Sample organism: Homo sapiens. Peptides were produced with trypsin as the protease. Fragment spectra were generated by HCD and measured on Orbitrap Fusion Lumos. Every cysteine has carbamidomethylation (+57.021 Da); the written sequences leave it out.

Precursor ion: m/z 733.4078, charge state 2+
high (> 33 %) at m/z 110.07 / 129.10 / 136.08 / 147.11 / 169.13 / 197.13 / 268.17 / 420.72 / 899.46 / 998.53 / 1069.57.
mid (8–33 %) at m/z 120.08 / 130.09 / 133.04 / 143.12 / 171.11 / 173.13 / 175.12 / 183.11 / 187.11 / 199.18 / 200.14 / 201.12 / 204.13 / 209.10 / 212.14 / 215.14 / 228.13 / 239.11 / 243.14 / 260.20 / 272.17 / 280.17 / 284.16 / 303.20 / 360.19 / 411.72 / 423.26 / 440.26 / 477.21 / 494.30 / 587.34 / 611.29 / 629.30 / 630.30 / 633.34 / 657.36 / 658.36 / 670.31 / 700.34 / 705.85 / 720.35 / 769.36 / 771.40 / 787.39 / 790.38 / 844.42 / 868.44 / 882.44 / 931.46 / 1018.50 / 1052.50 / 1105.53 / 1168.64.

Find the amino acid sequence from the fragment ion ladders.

The neutral mass is 1464.801 Da for the 2+ precursor at m/z 733.4078.

The y series is read from the C-terminus and starts from water plus a proton (19.018):
y1 147.11: +128.09 = K
y2 260.20: +113.09 = L/I
y3 423.26: +163.06 = Y
y4 494.30: +71.04 = A
y5 657.36: +163.06 = Y
y6 771.40: +114.04 = N
y7 899.46: +128.06 = Q
y8 998.53: +99.07 = V
y9 1069.57: +71.04 = A
y10 1168.64: +99.07 = V
Whole peptide (MH+) minus the last y ion: 297.17 = an unassigned stretch

Sequence with mass gaps: [297.17 Da]VAVQNYAYLK. Each L may be isoleucine.

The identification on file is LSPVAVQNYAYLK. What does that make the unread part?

Gap 297.17 -> LSP (297.169)
Whole peptide: calculated 1464.798 Da, measured 1464.801.

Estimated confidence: 0.99
Identified fragments:
y1	147.11
y2	260.20
y3	423.26
y4	494.30
y5	657.36
y6	771.40
y7	899.46
y8	998.53
y9	1069.57
y10	1168.64
y11²⁺	633.34
b2	201.12
y1-H2O	129.10
y1-NH3	130.09
b2-H2O	183.11
b3-H2O	280.17
a2	173.13
int(PVA)	268.17
int(SPV)	284.16
int(QNYA)	477.21
immonium Y	136.08